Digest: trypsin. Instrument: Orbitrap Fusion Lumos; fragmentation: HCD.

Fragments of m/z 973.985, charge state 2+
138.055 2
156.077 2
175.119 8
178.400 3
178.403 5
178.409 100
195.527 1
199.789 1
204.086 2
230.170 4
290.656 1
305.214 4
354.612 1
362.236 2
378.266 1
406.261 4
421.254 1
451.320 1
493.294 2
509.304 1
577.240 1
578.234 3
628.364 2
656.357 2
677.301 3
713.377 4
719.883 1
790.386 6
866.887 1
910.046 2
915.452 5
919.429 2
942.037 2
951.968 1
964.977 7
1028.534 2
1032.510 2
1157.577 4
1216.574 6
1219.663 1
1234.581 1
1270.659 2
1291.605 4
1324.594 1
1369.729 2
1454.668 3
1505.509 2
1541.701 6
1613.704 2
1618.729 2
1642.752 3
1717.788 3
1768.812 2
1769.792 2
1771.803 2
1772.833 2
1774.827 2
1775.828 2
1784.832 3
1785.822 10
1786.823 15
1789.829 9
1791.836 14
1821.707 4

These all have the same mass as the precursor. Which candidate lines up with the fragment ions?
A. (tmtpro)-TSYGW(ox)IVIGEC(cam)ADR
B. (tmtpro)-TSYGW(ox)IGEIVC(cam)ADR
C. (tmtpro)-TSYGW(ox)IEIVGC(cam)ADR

Answer: C ((tmtpro)-TSYGW(ox)IEIVGC(cam)ADR).

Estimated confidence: highly likely
Peak annotations:
| m/z | ion |
|---|---|
| 175.119 | y1 |
| 305.214 | intact tag |
| 378.266 | a1 |
| 406.261 | b1 |
| 493.294 | b2 |
| 578.234 | y5 |
| 628.364 | a3 |
| 656.357 | b3 |
| 677.301 | y6 |
| 713.377 | b4 |
| 790.386 | y7 |
| 915.452 | b5 |
| 919.429 | y8 |
| 964.977 | prec-H2O²⁺ |
| 1028.534 | b6 |
| 1032.510 | y9 |
| 1157.577 | b7 |
| 1216.574 | y10-H2O |
| 1234.581 | y10 |
| 1270.659 | b8 |
| 1291.605 | y11 |
| 1369.729 | b9 |
| 1454.668 | y12 |
| 1541.701 | y13 |
| 1772.833 | b13 |